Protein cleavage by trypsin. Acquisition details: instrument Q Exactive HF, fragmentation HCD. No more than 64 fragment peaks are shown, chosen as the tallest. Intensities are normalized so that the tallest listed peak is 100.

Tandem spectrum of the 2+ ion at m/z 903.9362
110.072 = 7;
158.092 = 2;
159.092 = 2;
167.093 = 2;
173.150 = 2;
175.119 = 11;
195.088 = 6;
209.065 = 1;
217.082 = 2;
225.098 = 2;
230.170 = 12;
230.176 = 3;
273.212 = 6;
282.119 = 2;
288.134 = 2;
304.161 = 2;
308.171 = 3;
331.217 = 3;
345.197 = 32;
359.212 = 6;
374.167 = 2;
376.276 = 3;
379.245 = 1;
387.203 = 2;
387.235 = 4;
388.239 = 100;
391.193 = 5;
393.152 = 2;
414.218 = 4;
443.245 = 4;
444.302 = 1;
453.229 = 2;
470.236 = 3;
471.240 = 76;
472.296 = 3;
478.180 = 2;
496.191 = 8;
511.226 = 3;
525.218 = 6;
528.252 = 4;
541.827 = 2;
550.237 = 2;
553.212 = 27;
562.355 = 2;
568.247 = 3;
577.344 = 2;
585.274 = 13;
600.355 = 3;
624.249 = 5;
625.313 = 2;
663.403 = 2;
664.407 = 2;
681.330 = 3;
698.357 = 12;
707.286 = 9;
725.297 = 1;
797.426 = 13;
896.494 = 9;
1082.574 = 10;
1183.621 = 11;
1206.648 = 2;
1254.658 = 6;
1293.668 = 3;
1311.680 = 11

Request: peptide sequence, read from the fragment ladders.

From precursor m/z 903.9362 and charge 2+, the neutral mass comes to 1805.858 Da.

y ladder as read from the C-terminus, with water plus a proton (19.018) as the base:
y1 175.119: +156.101 = R
y2 304.161: +129.042 = E
y3 391.193: +87.032 = S
y4 528.252: +137.059 = H
y5 585.274: +57.022 = G
y6 698.357: +113.083 = L/I
y7 797.426: +99.069 = V
y8 896.494: +99.068 = V
y9 1082.574: +186.080 = W
y10 1183.621: +101.047 = T
y11 1254.658: +71.037 = A
y12 1311.680: +57.022 = G
Intact peptide (MH+) less the final y ion: 495.19 = a gap of unknown composition

b ladder, read from the N-terminal end, beginning with a proton (1.007):
b1 345.197: +344.190 = D with the terminal +229.16
b2 496.191: +150.994 = C(+47.98)
b3 553.212: +57.021 = G
b4 624.249: +71.037 = A
b5 725.297: +101.048 = T

Peptide: (tmt)-DC(triox)GATWVVLGHSER | calculated mass: 1805.857 Da. Note that the steps do not separate L from I.

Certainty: strong, 90%
Peak labels: 345.197 -> b1+, 553.212 -> b3+, 585.274 -> y5+, 797.426 -> y7+, 230.170 -> cleaved tag, 698.357 -> y6+, 1311.680 -> y12+, 1183.621 -> y10+, 175.119 -> y1+, 1082.574 -> y9+, 896.494 -> y8+, 707.286 -> b5-H2O+, 496.191 -> b2+, 110.072 -> imm(H), 525.218 -> a3+, 195.088 -> int(GH), 1254.658 -> y11+, 391.193 -> y3+, 624.249 -> b4+, 528.252 -> y4+, 511.226 -> y4-NH3+, 308.171 -> int(LGH), 1293.668 -> y12-H2O+, 568.247 -> y5-NH3+, 681.330 -> y6-NH3+, 159.092 -> imm(W), 225.098 -> int(HS), 304.161 -> y2+, 478.180 -> b2-H2O+, 282.119 -> int(GHS), 167.093 -> int(GH-CO), 288.134 -> int(TW), 158.092 -> y1-NH3+, 217.082 -> int(SE), 374.167 -> y3-NH3+, 387.203 -> int(TWV), 725.297 -> b5+